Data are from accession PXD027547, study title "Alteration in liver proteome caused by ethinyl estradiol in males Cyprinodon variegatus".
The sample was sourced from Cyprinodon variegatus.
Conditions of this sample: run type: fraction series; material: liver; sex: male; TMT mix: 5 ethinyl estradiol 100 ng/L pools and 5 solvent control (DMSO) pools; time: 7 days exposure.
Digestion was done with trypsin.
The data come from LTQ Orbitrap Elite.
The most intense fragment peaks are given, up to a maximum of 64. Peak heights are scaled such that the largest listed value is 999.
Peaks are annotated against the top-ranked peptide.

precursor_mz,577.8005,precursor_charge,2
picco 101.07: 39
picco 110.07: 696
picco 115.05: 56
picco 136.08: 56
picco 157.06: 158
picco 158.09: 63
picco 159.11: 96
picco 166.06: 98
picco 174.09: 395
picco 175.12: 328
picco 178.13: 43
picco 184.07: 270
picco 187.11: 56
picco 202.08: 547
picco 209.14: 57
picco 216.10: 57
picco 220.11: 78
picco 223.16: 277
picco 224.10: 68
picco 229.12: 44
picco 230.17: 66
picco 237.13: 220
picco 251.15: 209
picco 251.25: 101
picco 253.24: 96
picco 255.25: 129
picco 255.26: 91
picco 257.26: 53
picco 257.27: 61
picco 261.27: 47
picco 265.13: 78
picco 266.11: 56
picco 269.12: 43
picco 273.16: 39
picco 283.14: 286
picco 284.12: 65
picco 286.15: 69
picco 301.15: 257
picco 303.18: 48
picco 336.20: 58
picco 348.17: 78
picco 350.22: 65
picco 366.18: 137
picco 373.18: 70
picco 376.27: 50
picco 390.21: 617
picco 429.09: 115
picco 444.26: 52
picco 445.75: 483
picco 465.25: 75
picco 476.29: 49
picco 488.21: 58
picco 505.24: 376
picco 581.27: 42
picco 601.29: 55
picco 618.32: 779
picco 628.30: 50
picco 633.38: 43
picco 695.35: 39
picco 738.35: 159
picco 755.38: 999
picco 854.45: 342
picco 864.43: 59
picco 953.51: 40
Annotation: {"101.07": "Q immonium", "110.07": "H immonium", "158.09": "y1-NH3", "159.11": "int SV-CO", "174.09": "a2", "175.12": "y1", "184.07": "b2-H2O", "187.11": "int SV", "202.08": "b2", "209.14": "int VH-CO", "216.10": "int SQ", "223.16": "int HL-CO", "229.12": "int LD", "237.13": "int VH", "251.15": "int HL", "273.16": "a3", "283.14": "b3-H2O", "284.12": "b3-NH3", "286.15": "y2-NH3", "301.15": "b3", "303.18": "y2", "336.20": "int VVH", "350.22": "int VHL", "366.18": "int HLD", "373.18": "y3-NH3", "390.21": "y3", "465.25": "int VHLD", "488.21": "y4-NH3", "505.24": "y4", "601.29": "y5-NH3", "618.32": "y5", "738.35": "y6-NH3", "755.38": "y6", "854.45": "y7", "953.51": "y8"}
Match: NSVVHLDSQR (prob. 0.99)
Molecular formula: C47H79N17O17; Monoisotopic mass: 1153.5840 Da; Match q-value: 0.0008; Protein: Nipsnap homolog 3A (C. elegans) (A0A3Q2DSA3); Residues: 228-237; Organism: Cyprinodon variegatus; Measured neutral mass: 1153.586 Da